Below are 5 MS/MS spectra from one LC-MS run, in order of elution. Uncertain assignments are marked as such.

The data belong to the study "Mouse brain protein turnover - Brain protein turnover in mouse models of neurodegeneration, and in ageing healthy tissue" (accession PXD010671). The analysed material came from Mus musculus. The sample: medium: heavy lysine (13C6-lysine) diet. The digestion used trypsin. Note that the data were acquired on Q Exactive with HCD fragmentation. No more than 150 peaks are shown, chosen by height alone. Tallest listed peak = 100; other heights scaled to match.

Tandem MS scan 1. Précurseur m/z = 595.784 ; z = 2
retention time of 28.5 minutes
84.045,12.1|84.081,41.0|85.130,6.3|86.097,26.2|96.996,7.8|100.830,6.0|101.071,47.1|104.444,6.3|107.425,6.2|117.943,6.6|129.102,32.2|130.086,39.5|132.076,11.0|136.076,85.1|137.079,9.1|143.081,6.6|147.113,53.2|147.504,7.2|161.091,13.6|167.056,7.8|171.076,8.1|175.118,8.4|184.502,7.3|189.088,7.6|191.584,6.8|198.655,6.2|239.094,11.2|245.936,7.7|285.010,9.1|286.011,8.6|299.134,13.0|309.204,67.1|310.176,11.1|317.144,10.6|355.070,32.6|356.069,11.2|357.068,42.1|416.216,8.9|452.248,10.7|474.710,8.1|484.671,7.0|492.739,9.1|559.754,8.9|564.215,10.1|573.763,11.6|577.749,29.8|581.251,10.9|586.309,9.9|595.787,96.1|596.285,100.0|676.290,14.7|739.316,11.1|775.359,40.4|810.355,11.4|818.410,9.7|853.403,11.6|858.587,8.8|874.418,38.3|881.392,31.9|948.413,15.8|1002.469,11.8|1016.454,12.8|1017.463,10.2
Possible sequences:
  STQVVSDAAYK with a sodium ion in place of a proton (+21.982 Da) (unlocalised): very likely, 90%
Annotation: 84.045 is immonium Q-NH3; 84.081 is immonium K-NH3; 101.071 is immonium Q; 129.102 is y1-H2O; 130.086 is y1-NH3; 136.076 is immonium Y; 137.079 is immonium Y M+1; 143.081 is internal AA; 147.113 is y1; 161.091 is a2; 171.076 is b2-H2O; 189.088 is b2; 299.134 is b3-H2O; 310.176 is y2; 317.144 is b3; 416.216 is b4; 452.248 is y4; 492.739 is y9-H2O++; 595.787 is precursor++; 596.285 is precursor++ M+1; 676.290 is y6; 739.316 is b7; 775.359 is y7; 810.355 is b8; 853.403 is a9; 874.418 is y8; 881.392 is b9; 1002.469 is y9

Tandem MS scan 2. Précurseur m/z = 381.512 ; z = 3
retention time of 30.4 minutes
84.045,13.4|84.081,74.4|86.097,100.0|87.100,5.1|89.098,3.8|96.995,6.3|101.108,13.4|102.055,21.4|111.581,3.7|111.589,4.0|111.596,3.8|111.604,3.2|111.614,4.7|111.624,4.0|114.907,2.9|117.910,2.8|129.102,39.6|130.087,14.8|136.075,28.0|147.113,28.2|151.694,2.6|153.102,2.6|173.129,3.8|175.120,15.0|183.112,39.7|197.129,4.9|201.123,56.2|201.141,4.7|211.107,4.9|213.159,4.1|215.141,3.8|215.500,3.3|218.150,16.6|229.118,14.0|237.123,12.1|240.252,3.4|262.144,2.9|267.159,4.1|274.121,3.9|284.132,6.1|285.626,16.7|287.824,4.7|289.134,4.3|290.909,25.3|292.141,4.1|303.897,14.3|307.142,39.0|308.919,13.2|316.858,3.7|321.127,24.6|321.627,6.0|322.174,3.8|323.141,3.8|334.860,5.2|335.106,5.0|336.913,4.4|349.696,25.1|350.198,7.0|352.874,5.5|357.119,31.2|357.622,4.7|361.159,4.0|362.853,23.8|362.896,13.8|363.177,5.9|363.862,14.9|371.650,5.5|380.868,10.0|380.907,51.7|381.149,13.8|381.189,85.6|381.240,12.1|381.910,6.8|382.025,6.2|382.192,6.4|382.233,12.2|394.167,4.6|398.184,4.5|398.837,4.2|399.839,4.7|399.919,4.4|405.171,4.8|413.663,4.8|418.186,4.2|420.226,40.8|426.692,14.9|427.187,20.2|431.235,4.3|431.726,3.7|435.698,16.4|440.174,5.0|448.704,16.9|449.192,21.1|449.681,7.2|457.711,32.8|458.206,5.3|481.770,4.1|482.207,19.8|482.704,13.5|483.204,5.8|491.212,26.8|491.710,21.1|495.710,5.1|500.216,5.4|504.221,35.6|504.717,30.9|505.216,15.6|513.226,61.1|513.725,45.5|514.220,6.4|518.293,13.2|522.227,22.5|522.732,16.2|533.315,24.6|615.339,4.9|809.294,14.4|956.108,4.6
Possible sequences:
  VETTEDLVAK with a calcium ion in place of two protons (+37.947 Da) (unlocalised): very likely, 90%
Annotation: 84.045 is immonium E-H2O; 84.081 is immonium K-NH3; 86.097 is immonium L/I; 87.100 is immonium L/I M+1; 101.108 is immonium K; 102.055 is immonium E; 129.102 is y1-H2O; 130.087 is y1-NH3; 147.113 is y1; 201.123 is a2; 211.107 is b2-H2O; 218.150 is y2; 229.118 is b2; 292.141 is y5++; 398.184 is y7-H2O++; 448.704 is y8-H2O++; 449.192 is y8-NH3++; 457.711 is y8++; 513.226 is y9-H2O++; 513.725 is y9-H2O++ M+1; 522.227 is y9++; 522.732 is y9++ M+1

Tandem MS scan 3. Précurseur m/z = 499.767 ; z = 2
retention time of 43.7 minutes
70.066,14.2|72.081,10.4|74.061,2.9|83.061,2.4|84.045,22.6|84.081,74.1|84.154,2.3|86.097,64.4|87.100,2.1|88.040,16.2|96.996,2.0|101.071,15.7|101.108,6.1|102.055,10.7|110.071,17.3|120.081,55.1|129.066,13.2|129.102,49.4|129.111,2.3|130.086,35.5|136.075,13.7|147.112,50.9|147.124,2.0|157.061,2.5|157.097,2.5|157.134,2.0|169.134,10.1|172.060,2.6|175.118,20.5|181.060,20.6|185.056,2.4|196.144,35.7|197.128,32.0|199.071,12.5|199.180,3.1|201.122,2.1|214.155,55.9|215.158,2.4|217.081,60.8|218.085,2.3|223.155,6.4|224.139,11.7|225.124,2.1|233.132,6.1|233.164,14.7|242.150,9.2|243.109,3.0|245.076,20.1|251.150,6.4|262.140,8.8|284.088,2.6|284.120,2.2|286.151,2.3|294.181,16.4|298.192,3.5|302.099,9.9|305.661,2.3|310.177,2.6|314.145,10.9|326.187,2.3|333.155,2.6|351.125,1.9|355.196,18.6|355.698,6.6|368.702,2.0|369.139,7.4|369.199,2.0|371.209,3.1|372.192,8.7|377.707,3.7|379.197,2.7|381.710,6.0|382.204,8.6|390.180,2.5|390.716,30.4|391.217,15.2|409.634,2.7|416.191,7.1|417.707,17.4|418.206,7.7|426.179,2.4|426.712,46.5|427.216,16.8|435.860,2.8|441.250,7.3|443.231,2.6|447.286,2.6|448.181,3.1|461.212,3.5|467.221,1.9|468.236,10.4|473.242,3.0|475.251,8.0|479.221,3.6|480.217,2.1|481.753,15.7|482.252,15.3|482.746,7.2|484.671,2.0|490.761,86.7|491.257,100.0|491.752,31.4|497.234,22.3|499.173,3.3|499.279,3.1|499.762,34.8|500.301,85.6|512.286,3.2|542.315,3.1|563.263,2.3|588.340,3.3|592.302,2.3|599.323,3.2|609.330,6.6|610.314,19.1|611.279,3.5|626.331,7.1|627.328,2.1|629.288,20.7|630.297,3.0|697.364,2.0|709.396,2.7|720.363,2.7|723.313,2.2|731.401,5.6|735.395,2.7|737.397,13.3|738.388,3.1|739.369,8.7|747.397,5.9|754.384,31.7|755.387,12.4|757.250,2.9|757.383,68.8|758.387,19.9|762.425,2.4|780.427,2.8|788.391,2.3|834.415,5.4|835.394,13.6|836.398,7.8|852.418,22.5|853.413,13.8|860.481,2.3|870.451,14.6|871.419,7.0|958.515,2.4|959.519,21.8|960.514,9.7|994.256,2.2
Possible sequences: unassigned

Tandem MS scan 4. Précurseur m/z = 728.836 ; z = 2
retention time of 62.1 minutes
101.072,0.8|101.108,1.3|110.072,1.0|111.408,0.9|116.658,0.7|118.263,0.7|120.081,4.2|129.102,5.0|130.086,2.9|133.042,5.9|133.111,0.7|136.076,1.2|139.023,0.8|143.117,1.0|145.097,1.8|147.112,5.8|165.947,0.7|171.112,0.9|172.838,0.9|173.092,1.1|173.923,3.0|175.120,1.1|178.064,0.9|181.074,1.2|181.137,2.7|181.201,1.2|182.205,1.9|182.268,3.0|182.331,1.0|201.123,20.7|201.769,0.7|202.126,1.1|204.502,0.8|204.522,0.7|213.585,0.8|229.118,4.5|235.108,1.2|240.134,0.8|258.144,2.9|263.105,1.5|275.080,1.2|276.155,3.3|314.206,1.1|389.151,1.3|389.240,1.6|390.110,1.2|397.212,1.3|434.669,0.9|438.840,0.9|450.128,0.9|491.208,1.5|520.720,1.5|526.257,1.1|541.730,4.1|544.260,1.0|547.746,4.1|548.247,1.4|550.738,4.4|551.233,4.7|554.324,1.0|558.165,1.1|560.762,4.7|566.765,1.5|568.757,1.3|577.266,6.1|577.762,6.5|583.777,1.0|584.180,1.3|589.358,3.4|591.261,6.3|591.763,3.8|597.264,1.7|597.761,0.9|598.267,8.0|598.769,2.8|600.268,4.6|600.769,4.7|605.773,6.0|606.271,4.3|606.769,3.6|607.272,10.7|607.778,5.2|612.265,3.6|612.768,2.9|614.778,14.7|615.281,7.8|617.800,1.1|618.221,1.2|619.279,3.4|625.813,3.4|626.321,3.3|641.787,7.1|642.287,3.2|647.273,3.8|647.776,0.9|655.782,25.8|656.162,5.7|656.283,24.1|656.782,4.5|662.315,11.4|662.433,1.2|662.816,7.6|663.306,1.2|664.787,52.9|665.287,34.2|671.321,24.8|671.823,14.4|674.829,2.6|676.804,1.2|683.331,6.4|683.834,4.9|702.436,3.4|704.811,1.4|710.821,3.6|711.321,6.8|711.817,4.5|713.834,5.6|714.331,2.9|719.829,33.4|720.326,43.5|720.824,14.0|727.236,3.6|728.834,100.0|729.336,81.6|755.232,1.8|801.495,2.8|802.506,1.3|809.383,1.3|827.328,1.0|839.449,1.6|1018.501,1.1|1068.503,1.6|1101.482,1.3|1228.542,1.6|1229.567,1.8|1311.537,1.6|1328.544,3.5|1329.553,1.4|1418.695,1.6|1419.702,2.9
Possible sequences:
  DIC[Carbamidomethyl]NDVLSLLEK and a calcium ion in place of two protons (+37.947 Da), position not fixed by the fragments: very likely, 90%
Annotation: 101.108 is immonium K; 129.102 is y1-H2O; 130.086 is y1-NH3; 133.042 is immonium C(cam); 147.112 is y1; 201.123 is a2; 202.126 is a2 M+1; 229.118 is b2; 258.144 is y2-H2O; 275.080 is internal C[Carbamidomethyl]N; 276.155 is y2; 314.206 is internal LSL; 389.151 is b3; 389.240 is y3; 526.257 is y9-NH3++; 589.358 is y5; 605.773 is y10-H2O++; 606.271 is y10-H2O++ M+1; 606.769 is y10-H2O++ M+2; 614.778 is y10++; 615.281 is y10++ M+1; 656.162 is b5; 662.315 is y11-H2O++; 662.816 is y11-H2O++ M+1; 671.321 is y11++; 671.823 is y11++ M+1; 702.436 is y6; 719.829 is precursor-H2O++; 720.326 is precursor-NH3++; 720.824 is precursor-NH3++ M+1; 727.236 is a6; 728.834 is precursor++; 729.336 is precursor++ M+1; 755.232 is b6; 801.495 is y7; 1228.542 is y10

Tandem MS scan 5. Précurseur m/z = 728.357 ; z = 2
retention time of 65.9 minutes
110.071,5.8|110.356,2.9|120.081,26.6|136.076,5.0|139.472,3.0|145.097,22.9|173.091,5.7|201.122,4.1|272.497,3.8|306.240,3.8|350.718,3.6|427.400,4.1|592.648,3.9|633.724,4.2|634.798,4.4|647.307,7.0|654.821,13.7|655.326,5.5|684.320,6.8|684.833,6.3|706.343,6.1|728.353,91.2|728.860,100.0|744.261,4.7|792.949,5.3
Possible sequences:
  LSC[Carbamidomethyl]AFKTENQTR isolated at M+1: toss-up, 55%
  none of these: toss-up, 45%
Annotation: 120.081 is immonium F; 201.122 is b2; 647.307 is y5